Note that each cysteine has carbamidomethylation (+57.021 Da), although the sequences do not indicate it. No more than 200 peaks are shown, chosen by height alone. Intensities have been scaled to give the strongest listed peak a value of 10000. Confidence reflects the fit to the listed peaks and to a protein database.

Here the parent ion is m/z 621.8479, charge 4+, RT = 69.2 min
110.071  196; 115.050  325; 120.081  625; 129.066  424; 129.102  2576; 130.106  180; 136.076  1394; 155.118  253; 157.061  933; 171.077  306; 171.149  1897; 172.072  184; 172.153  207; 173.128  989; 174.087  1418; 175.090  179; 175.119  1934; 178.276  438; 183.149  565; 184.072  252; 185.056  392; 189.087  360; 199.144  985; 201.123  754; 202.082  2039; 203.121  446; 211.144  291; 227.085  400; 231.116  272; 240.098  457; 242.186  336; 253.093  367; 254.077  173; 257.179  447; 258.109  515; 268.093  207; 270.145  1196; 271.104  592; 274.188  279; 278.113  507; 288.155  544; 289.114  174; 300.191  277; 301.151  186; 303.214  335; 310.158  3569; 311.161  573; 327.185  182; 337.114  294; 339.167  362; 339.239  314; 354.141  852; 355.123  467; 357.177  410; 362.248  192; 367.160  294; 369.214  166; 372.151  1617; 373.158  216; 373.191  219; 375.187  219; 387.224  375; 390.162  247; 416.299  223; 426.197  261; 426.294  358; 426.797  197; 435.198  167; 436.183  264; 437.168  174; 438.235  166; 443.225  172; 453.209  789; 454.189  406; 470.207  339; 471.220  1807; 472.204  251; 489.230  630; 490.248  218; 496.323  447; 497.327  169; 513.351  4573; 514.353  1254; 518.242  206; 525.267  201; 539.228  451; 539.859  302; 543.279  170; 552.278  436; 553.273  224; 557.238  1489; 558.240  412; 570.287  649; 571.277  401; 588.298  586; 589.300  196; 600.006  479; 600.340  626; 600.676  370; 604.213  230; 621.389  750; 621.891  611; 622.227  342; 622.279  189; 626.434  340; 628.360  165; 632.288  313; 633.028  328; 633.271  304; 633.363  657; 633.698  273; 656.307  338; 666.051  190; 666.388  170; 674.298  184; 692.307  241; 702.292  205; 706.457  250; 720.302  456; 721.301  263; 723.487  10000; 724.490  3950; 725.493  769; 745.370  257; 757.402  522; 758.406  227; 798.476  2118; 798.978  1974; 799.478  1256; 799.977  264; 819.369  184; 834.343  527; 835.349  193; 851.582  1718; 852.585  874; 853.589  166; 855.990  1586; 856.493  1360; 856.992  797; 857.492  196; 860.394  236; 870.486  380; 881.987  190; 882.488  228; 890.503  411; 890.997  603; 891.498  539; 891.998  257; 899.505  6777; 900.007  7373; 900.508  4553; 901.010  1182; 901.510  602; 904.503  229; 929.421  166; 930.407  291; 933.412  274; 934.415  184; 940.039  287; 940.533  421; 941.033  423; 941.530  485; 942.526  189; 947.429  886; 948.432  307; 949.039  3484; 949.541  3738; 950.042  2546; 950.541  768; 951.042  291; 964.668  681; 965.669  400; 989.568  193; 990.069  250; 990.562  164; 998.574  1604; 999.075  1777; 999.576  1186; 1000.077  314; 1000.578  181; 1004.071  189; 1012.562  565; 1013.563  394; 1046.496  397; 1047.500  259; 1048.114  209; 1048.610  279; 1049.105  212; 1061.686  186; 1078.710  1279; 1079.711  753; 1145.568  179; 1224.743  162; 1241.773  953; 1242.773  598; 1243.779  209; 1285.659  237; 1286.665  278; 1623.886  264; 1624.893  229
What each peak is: 136.076 -> imm. Y, 171.077 -> int ST-H2O, 171.149 -> int VV-CO, 172.153 -> int VV-CO M+1, 173.128 -> int TV-CO, 174.087 -> a2, 175.090 -> a2 M+1, 175.119 -> y1, 183.149 -> int PI-CO, 184.072 -> b2-H2O, 185.056 -> b2-NH3, 189.087 -> int ST, 199.144 -> int VV, 201.123 -> int TV, 202.082 -> b2, 211.144 -> int PI, 242.186 -> int LK, 257.179 -> y4^2, 270.145 -> int STV-H2O, 271.104 -> b3-H2O, 278.113 -> int YN, 288.155 -> int STV, 289.114 -> b3, 300.191 -> int TVV, 303.214 -> y2, 339.239 -> int LKP, 362.248 -> y6^2, 372.151 -> b4-H2O, 373.158 -> b4-H2O M+1, 375.187 -> int SSTV, 387.224 -> int STVV, 390.162 -> b4, 416.299 -> y3, 426.294 -> y7^2, 426.797 -> y7^2 M+1, 470.207 -> int DK(+226.08), 471.220 -> b5-H2O, 472.204 -> b5-NH3, 489.230 -> b5, 490.248 -> int K(+226.08)Y-CO, 496.323 -> y4-NH3, 497.327 -> y4-NH3 M+1, 513.351 -> y4, 514.353 -> y4 M+1, 518.242 -> int K(+226.08)Y, 539.228 -> int SDK(+226.08)-H2O, 539.859 -> y9^2, 557.238 -> int SDK(+226.08), 558.240 -> int SDK(+226.08) M+1, 570.287 -> b6-H2O, 571.277 -> b6-NH3, 588.298 -> b6, 589.300 -> b6 M+1, 600.006 -> y13^3, 600.340 -> y13^3 M+1, 600.676 -> y13^3 M+2, 626.434 -> y5, 632.288 -> int K(+226.08)YN, 633.028 -> y14^3, 633.271 -> int DK(+226.08)Y, 633.363 -> y14^3 M+1, 633.698 -> y14^3 M+2, 656.307 -> int VSDK(+226.08), 666.051 -> y15^3, 666.388 -> y15^3 M+1, 706.457 -> y6-NH3, 720.302 -> int SDK(+226.08)Y, 721.301 -> int SDK(+226.08)Y M+1, 723.487 -> y6, 724.490 -> y6 M+1, 725.493 -> y6 M+2, 745.370 -> int K(+226.08)YNL, 798.476 -> y11^2, 798.978 -> y11^2 M+1, 799.478 -> y11^2 M+2, 799.977 -> y11^2 M+3, 851.582 -> y7, 852.585 -> y7 M+1, 853.589 -> y7 M+2, 855.990 -> y12^2, 856.493 -> y12^2 M+1, 856.992 -> y12^2 M+2, 857.492 -> y12^2 M+3, 890.503 -> y13-H2O^2, 890.997 -> y13-NH3^2, 891.498 -> y13-NH3^2 M+1, 891.998 -> y13-NH3^2 M+2, 899.505 -> y13^2, 900.007 -> y13^2 M+1, 900.508 -> y13^2 M+2, 901.010 -> y13^2 M+3, 940.039 -> y14-H2O^2, 940.533 -> y14-NH3^2, 941.033 -> y14-NH3^2 M+1, 941.530 -> y14-NH3^2 M+2, 949.039 -> y14^2, 949.541 -> y14^2 M+1, 950.042 -> y14^2 M+2, 950.541 -> y14^2 M+3, 964.668 -> y8, 965.669 -> y8 M+1, 989.568 -> y15-H2O^2, 990.069 -> y15-H2O^2 M+1, 990.562 -> y15-H2O^2 M+2, 998.574 -> y15^2, 999.075 -> y15^2 M+1, 999.576 -> y15^2 M+2, 1000.077 -> y15^2 M+3, 1048.114 -> y16^2, 1048.610 -> y16^2 M+1, 1049.105 -> y16^2 M+2, 1061.686 -> y9-NH3, 1078.710 -> y9, 1079.711 -> y9 M+1, 1224.743 -> y10-NH3, 1241.773 -> y10, 1242.773 -> y10 M+1, 1243.779 -> y10 M+2
Plausible peptides:
1. NSSTVVVSDK(+226.08)YNLKPIPLKR, probable
Molecular formula: C111H186N30O32S
Theoretical neutral mass: 2483.3570 Da
Explained intensity: 78%
Taxon: Mus musculus
Neutral mass: 2483.362 Da
Order taken from the database: N1-S2

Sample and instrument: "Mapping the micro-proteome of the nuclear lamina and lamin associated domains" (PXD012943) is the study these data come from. Organism of origin: Mus musculus. Digestion was done with trypsin. Fragmentation was carried out by HCD, with LTQ Orbitrap as the instrument.